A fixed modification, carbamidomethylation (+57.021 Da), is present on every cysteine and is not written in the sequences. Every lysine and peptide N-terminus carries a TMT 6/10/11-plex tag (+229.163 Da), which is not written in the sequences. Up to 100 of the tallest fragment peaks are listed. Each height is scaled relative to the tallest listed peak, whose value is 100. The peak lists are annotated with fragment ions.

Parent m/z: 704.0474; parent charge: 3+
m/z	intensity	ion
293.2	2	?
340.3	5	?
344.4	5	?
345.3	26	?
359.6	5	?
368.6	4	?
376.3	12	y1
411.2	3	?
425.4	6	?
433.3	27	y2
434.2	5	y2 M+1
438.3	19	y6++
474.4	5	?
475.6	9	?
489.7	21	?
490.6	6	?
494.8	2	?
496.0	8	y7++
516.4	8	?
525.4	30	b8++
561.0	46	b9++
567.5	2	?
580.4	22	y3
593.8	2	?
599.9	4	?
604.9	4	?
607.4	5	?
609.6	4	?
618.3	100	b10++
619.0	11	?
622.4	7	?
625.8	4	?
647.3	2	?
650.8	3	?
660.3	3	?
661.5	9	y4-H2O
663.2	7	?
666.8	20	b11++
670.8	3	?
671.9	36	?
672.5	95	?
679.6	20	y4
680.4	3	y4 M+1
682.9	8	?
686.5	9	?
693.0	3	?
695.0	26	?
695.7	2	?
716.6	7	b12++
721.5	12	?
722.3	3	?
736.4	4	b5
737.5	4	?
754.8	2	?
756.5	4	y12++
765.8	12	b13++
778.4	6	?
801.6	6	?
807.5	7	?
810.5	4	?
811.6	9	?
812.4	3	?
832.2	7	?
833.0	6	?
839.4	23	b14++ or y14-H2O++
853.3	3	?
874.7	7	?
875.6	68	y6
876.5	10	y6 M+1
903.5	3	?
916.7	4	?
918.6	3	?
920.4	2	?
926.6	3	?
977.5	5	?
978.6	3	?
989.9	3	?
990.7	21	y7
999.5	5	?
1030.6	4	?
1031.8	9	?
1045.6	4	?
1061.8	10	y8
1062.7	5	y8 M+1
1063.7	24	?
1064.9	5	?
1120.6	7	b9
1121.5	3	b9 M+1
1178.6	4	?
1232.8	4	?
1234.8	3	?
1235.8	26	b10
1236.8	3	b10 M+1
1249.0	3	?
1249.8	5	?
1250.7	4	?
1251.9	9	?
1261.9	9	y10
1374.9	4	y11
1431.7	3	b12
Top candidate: ANPSHLEAADPVVM[Oxidation]GK
Chance of being right: 0.99
Molecular formula: C86[13C]8H154N22[15N]2O28S
Calculated monoisotopic mass: 2109.1294 Da
Mass error: -4.3 ppm
Bonds covered: 11 of 15
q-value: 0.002
Protein: 2-oxoglutarate dehydrogenase complex component E1 (Ogdh, Q60597)
Protein positions: 372-387
Species: Mus musculus
Precursor neutral mass: 2109.120 Da
Residues the ladder does not order: A1-S4, E7-A8

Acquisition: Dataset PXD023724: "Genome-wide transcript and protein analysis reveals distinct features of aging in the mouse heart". Sample source (organism): Mus musculus. Experimental condition: strain: Diversity Outbred; material: heart; mixed in run: 10 mice of ages 6, 12 and 18 months, both sexes. Proteins were digested with trypsin. For these measurements the instrument was Orbitrap Fusion and fragmentation was done by CID. Fragment masses are of low resolution, good to about 0.5 m/z.